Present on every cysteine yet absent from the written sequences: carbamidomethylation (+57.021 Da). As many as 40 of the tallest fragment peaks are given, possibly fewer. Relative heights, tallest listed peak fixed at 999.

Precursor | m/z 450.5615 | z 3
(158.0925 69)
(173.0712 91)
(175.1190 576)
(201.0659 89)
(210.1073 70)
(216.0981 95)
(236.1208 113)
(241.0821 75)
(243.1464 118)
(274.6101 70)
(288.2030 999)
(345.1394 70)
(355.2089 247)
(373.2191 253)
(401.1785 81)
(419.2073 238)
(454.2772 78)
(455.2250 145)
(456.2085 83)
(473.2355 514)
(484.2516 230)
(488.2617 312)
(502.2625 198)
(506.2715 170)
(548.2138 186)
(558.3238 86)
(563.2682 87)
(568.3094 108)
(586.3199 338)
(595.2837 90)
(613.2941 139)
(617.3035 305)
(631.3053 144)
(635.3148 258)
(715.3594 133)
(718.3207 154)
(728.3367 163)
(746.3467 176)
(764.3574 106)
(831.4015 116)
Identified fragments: 175.12 y1, 288.20 y2, 506.27 y3, 635.31 y4, 764.36 y5, 243.15 b2, 473.24 b4, 586.32 b5, 715.36 b6, 158.09 y1-NH3, 488.26 y3-H2O, 617.30 y4-H2O, 746.35 y5-H2O, 455.23 b4-H2O, 456.21 b4-NH3, 568.31 b5-H2O, 558.32 a5, 216.10 internal NT, 345.14 internal NTE
Candidate: KNTELEEW(+31.99)LR
P(correct): 0.90
PTMs: dioxidation on W8
Elemental formula: C58H92N16O21
Theoretical neutral mass: 1348.6623 Da
Precursor error: +0.3 ppm
Explained intensity: 62%
Backbone bonds with an ion: 7 of 9
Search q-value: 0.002
From protein: Nibrin (NBN, O60934)
Protein positions: 715-724
Protein's organism: Homo sapiens
Measured neutral mass: 1348.663 Da
Residues the ladder does not order: K1-N2, T3-E4

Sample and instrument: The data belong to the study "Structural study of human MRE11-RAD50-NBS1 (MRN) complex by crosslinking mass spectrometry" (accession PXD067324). Sample origin: Homo sapiens. Recorded for this sample: material: purified recombinant MRN complex with ATM and DNA; strain: Expi293F (expression host); treatment: BS3 crosslinking with 80 bp dsDNA, ATP and ATM; extract: in-gel trypsin digest. enzyme=trypsin. Data were collected on Orbitrap Exploris 480. Fragment peaks have been charge-reduced to 1+ wherever their charge could be determined.